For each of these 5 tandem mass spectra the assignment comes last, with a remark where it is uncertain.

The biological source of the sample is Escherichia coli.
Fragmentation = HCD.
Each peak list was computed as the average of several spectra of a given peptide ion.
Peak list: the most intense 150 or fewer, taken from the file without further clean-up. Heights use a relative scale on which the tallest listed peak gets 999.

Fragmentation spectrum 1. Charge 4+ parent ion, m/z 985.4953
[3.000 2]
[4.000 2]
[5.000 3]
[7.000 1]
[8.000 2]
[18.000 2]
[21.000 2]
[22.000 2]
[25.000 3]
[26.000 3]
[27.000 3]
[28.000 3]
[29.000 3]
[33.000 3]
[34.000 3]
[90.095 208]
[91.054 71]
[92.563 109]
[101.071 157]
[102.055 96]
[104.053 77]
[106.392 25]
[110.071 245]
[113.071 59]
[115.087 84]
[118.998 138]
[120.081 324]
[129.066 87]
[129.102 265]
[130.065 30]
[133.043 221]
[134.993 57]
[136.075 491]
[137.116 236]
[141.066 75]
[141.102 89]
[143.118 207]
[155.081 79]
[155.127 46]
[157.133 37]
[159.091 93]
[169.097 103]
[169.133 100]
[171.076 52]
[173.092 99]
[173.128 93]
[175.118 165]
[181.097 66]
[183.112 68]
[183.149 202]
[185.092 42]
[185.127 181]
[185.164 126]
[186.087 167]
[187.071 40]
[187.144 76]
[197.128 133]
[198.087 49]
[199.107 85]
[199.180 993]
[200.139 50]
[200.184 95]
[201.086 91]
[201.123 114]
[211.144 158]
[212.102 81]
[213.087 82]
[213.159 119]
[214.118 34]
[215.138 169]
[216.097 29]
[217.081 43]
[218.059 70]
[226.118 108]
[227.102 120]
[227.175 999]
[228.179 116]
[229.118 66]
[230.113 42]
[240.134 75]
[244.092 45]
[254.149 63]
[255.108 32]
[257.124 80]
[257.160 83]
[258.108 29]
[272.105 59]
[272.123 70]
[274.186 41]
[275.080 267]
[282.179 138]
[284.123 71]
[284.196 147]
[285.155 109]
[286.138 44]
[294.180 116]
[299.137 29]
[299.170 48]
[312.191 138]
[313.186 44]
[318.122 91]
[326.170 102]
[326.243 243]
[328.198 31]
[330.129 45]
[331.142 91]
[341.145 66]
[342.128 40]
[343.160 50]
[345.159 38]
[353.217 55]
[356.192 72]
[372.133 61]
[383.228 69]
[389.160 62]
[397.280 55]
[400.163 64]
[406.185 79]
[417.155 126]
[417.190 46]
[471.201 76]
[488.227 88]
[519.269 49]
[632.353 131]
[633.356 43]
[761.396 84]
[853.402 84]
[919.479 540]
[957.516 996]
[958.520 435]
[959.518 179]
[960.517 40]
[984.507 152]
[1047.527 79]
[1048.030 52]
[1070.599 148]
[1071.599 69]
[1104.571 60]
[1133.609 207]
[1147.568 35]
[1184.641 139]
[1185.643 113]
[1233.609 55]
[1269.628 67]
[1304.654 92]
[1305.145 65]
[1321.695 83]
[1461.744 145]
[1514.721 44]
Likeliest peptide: IIVAC[Carbamidomethyl]GGAVATSTMAAEEIKELC[Carbamidomethyl]QNHNIPVELIQCR
Confidence in the match: high, 90%
Chemical formula: C166H280N48O54S4 | Calculated mass: 3937.9522 Da | From protein: PTS system galactitol-specific EIIB component (gatB, P37188)
Peak assignments:
- y1, 175.118
- y3, 406.185
- y4, 519.269
- y5, 632.353
- y6, 761.396
- y8, 957.516
- y9, 1070.599
- y10, 1184.641
- y11, 1321.695
- y17++, 1047.527
- b2, 227.175
- b3, 326.243
- b4, 397.280
- y3-NH3, 389.160
- a2, 199.180
- internal GGA, 186.087
- internal AAE, 272.123
- internal C[Carbamidomethyl]GG, 275.080
- internal IVA, 284.196
- internal GGAV, 285.155
- internal GAVA, 299.170
- internal PVE, 326.170
- internal AEE, 330.129
- internal VAC[Carbamidomethyl], 331.142
- internal IQC, 345.159
- imm(Q), 101.071
- imm(E), 102.055
- imm(M), 104.053
- imm(H), 110.071
- imm(C(cam)), 133.043
- a2 isotope, 200.184
- b2 isotope, 228.179
- y5 isotope, 633.356
- y8 isotope, 958.520
- y8 2nd isotope, 959.518
- y8 3rd isotope, 960.517
- y17++ isotope, 1048.030
- y9 isotope, 1071.599
- y10 isotope, 1185.643

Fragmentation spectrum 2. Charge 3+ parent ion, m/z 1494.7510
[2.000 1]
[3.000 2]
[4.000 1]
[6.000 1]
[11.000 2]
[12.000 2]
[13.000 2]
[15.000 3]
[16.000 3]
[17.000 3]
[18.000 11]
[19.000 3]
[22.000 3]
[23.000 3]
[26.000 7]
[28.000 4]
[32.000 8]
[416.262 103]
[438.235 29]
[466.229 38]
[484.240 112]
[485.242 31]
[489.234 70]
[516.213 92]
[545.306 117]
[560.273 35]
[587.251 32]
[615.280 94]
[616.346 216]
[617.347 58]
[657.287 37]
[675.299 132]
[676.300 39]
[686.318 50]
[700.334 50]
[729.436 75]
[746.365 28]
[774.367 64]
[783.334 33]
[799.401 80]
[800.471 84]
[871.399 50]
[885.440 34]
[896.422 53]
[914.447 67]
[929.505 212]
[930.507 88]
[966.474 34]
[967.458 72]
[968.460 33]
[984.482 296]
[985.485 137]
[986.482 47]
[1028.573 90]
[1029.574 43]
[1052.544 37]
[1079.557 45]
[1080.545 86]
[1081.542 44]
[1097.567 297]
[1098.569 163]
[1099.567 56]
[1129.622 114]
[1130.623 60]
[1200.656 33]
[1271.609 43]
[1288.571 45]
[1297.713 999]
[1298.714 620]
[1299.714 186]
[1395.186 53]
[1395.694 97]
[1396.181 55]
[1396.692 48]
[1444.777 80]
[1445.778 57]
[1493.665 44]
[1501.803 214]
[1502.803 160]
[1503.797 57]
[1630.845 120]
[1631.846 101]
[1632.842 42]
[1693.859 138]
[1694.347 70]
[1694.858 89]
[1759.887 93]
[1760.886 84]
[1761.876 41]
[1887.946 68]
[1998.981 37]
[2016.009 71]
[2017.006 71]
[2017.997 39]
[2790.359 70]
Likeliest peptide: IAPASMEVNALPSIADIPLYDADVQQEEGFPATVEALAEQIR
Confidence in the match: very high, 99%
Chemical formula: C198H313N49O67S | Calculated mass: 4481.2312 Da | From protein: Quinone reductase (chrR, P0AGE6)
Peak assignments:
- y3, 416.262
- y4, 545.306
- y5, 616.346
- y8, 929.505
- y9, 1028.573
- y10, 1129.622
- y11, 1200.656
- y12, 1297.713
- y13, 1444.777
- y14, 1501.803
- y15, 1630.845
- y16, 1759.887
- y17, 1887.946
- y18, 2016.009
- y25++, 1395.186
- b7, 700.334
- b8, 799.401
- b10, 984.482
- b11, 1097.567
- y18-NH3, 1998.981
- b9-NH3, 896.422
- b10-H2O, 966.474
- b10-NH3, 967.458
- b11-H2O, 1079.557
- b11-NH3, 1080.545
- internal PSIAD, 484.240
- internal VQQE, 485.242
- internal PLYD, 489.234
- internal PASME, 516.213
- internal PLYDA, 560.273
- internal PASMEV, 615.280
- internal PLYDAD, 675.299
- y5 isotope, 617.347
- internal PLYDAD isotope, 676.300
- y8 isotope, 930.507
- b10-NH3 isotope, 968.460
- b10 isotope, 985.485
- b10 2nd isotope, 986.482
- y9 isotope, 1029.574
- b11-NH3 isotope, 1081.542
- b11 isotope, 1098.569
- b11 2nd isotope, 1099.567
- y10 isotope, 1130.623
- y12 isotope, 1298.714
- y12 2nd isotope, 1299.714
- y25++ isotope, 1395.694
- y25++ 2nd isotope, 1396.181
- y25++ 3rd isotope, 1396.692
- y13 isotope, 1445.778
- y14 isotope, 1502.803
- y14 2nd isotope, 1503.797
- y15 isotope, 1631.846
- y15 2nd isotope, 1632.842
- y16 isotope, 1760.886
- y16 2nd isotope, 1761.876
- y18 isotope, 2017.006
- y18 2nd isotope, 2017.997

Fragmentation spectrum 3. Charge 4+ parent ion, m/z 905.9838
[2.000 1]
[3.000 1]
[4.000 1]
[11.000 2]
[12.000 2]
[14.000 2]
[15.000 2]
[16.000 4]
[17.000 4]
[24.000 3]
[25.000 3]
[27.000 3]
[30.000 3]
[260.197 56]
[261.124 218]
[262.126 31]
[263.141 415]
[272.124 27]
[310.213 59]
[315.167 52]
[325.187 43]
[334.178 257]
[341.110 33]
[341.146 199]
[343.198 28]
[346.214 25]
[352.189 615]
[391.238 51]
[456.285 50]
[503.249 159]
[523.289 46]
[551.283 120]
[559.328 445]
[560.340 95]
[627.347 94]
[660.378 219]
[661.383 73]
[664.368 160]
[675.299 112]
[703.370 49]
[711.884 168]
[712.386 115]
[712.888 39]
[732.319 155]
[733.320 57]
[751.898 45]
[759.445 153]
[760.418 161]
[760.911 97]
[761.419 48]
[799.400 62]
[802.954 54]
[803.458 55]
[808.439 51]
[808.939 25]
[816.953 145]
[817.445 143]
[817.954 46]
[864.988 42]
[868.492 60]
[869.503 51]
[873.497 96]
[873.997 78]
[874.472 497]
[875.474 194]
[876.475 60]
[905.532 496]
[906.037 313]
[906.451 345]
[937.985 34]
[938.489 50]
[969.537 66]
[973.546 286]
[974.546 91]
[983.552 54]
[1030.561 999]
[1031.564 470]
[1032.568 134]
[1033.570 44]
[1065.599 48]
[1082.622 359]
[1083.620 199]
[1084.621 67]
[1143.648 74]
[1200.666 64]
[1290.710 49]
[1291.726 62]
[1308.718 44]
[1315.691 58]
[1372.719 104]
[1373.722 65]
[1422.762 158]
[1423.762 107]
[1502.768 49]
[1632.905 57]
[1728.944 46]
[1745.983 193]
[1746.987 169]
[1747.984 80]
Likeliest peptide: ITLQNGKLN[Deamidated]VPEN[Deamidated]PIIPYIEGDGIGVDVTPAMLK
Confidence in the match: low, 60%
Alternative assignments: ITLQN[Deamidated]GKLNVPEN[Deamidated]PIIPYIEGDGIGVDVTPAMLK - low, 40%
The site of the modification is ambiguous.
From protein: Isocitrate dehydrogenase [NADP] (icd, P08200)
Peak assignments, taking the likeliest candidate:
- y2, 260.197
- y3, 391.238
- y5, 559.328
- y6, 660.378
- y7, 759.445
- y8, 874.472
- y9, 973.546
- y10, 1030.561
- y11, 1143.648
- y12, 1200.666
- y13, 1315.691
- y14, 1372.719
- y18++, 937.985
- b4, 456.285
- b6, 627.347
- b9, 983.552
- b10, 1082.622
- b12, 1308.718
- b3-H2O, 310.213
- b10-NH3, 1065.599
- b12-H2O, 1290.710
- b13-H2O++, 703.370
- b14-H2O++, 751.898
- b15-H2O++, 808.439
- b16-H2O, 1728.944
- b16-H2O++, 864.988
- internal PY, 261.124
- internal GVD, 272.124
- internal TLQ-H2O, 325.187
- internal TLQ, 343.198
- internal PYIE, 503.249
- internal PYIEGD, 675.299
- internal PY isotope, 262.126
- y5 isotope, 560.340
- y6 isotope, 661.383
- b15-H2O++ isotope, 808.939
- y8 isotope, 875.474
- y8 2nd isotope, 876.475
- y18++ isotope, 938.489
- y9 isotope, 974.546
- y10 isotope, 1031.564
- y10 2nd isotope, 1032.568
- y10 3rd isotope, 1033.570
- b10 isotope, 1083.620
- b10 2nd isotope, 1084.621
- b12-H2O isotope, 1291.726
- y14 isotope, 1373.722

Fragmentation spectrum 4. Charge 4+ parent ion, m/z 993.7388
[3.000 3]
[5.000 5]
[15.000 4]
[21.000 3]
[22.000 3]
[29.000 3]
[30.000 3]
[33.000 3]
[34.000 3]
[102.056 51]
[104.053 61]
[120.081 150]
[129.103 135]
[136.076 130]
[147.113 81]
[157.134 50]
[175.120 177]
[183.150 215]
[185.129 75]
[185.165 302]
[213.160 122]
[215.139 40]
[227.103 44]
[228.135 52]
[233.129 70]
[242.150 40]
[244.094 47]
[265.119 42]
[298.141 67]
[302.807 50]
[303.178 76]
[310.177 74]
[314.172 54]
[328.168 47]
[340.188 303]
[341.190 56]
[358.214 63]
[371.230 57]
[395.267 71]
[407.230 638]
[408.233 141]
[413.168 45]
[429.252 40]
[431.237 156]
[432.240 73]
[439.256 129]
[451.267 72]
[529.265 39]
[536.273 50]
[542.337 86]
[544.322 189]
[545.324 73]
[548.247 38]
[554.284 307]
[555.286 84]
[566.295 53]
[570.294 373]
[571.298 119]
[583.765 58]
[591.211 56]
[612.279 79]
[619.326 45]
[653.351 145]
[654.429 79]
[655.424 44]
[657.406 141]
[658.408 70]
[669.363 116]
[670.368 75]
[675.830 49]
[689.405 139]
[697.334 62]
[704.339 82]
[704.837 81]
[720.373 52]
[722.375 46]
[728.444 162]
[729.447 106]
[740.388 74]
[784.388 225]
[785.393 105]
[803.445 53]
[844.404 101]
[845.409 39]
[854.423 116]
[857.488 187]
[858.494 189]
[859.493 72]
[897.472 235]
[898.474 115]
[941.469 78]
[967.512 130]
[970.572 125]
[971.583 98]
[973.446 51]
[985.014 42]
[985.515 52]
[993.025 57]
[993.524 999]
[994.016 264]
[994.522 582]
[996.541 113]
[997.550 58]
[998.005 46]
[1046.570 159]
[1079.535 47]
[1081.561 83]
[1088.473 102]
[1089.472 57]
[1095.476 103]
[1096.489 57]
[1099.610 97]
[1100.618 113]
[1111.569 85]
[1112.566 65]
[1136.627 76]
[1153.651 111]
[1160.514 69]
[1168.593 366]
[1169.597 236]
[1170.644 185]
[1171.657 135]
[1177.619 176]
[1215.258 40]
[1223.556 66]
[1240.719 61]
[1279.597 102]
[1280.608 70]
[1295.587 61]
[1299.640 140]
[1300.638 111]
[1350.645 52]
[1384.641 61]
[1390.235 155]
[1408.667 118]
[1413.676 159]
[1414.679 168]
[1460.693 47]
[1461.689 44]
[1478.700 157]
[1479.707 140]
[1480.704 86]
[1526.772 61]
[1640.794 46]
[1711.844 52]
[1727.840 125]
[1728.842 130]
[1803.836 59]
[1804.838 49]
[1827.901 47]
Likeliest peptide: IAPIFFNTMEDAGALPIEVDVSN[Deamidated]LNMGDVIDVYPYK
Confidence in the match: moderate, 75%
Alternative assignments: IAPIFFNTMEDAGALPIEVDVSNLN[Deamidated]MGDVIDVYPYK - very low, 20%
The site of the modification is ambiguous.
From protein: Aconitate hydratase B (acnB, P36683)
Peak assignments, taking the likeliest candidate:
- y1, 147.113
- y2, 310.177
- y3, 407.230
- y4, 570.294
- y5, 669.363
- y6, 784.388
- y7, 897.472
- y8, 996.541
- y9, 1111.569
- y10, 1168.593
- y11, 1299.640
- y12, 1413.676
- y13, 1526.772
- y16, 1827.901
- b2, 185.129
- b4, 395.267
- b5, 542.337
- b6, 689.405
- b7, 803.445
- b11, 1279.597
- b12, 1350.645
- b14, 1478.700
- y1-H2O, 129.103
- b14-H2O, 1460.693
- a2, 157.134
- internal GAL, 242.150
- internal DAG, 244.094
- internal VDV, 314.172
- internal PIE, 340.188
- internal PIF, 358.214
- internal IFF, 408.233
- internal APIF, 429.252
- internal PIEV, 439.256
- internal PIEVD, 554.284
- internal PIFFN, 619.326
- internal PIEVDV, 653.351
- internal PIFFNT, 720.373
- imm(E), 102.056
- imm(M), 104.053
- imm(F), 120.081
- imm(Y), 136.076
- internal PIE isotope, 341.190
- internal PIEVD isotope, 555.286
- y4 isotope, 571.298
- y5 isotope, 670.368
- y6 isotope, 785.393
- y7 isotope, 898.474
- y8 isotope, 997.550
- y9 isotope, 1112.566
- y10 isotope, 1169.597
- b11 isotope, 1280.608
- y11 isotope, 1300.638
- y12 isotope, 1414.679
- b14-H2O isotope, 1461.689
- b14 isotope, 1479.707
- b14 2nd isotope, 1480.704

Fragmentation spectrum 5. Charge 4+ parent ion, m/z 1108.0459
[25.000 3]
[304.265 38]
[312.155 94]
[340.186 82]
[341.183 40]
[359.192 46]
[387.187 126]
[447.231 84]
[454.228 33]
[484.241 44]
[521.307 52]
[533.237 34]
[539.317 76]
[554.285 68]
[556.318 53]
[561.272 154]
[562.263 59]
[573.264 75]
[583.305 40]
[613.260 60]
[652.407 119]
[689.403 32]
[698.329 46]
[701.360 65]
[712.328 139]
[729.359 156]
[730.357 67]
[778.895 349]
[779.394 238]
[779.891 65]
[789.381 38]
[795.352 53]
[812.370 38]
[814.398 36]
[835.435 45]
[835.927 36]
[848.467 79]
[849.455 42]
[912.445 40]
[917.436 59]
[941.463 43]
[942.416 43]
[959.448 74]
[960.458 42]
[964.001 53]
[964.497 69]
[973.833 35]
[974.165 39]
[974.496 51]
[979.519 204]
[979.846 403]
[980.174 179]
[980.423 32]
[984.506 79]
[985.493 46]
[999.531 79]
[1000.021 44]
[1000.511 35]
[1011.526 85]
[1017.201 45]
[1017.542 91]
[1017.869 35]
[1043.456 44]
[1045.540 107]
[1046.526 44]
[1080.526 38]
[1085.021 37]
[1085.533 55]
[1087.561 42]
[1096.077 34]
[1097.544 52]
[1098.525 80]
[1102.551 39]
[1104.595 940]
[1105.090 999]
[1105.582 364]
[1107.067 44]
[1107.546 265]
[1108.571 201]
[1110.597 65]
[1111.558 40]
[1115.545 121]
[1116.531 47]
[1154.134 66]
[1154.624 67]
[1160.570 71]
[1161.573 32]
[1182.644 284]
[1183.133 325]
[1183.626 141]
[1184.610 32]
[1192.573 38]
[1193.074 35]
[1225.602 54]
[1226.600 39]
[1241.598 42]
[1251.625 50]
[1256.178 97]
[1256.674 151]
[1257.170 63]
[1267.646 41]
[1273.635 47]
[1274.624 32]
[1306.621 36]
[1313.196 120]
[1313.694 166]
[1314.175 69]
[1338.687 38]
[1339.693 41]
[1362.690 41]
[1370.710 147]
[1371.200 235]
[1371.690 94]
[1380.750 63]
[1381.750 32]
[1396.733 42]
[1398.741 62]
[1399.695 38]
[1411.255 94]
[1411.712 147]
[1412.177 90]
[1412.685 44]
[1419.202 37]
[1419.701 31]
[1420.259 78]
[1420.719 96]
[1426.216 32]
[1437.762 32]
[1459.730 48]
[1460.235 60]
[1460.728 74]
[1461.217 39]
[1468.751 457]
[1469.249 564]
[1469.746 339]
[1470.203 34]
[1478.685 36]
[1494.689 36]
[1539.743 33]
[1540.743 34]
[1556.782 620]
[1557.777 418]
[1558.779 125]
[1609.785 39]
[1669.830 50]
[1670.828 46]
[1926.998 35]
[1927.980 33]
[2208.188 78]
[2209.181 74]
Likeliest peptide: IAPIFFNTM[Oxidation]EDAGALPIEVDVSN[Deamidated]LNMGDVIDVYPYKGEVR
Confidence in the match: moderate, 75%
Alternative assignments: IAPIFFNTM[Oxidation]EDAGALPIEVDVSNLN[Deamidated]MGDVIDVYPYKGEVR - very low, 15%
The site of the modification is ambiguous.
From protein: Aconitate hydratase B (acnB, P36683)
Peak assignments, taking the likeliest candidate:
- y7, 848.467
- y8, 1011.526
- y9, 1110.597
- y10, 1225.602
- y11, 1338.687
- y12, 1437.762
- y14, 1609.785
- y17++, 984.506
- y19++, 1085.533
- y21++, 1192.573
- y23++, 1306.621
- y25++, 1411.712
- y25+++, 941.463
- y29+++, 1045.540
- b6, 689.403
- b14, 1494.689
- y12-NH3, 1420.719
- y26-NH3++, 1459.730
- y21++ isotope, 1193.074
- y10 isotope, 1226.600
- y11 isotope, 1339.693
- y26-NH3++ isotope, 1460.235
- y26-NH3++ 2nd isotope, 1460.728
- y26-NH3++ 3rd isotope, 1461.217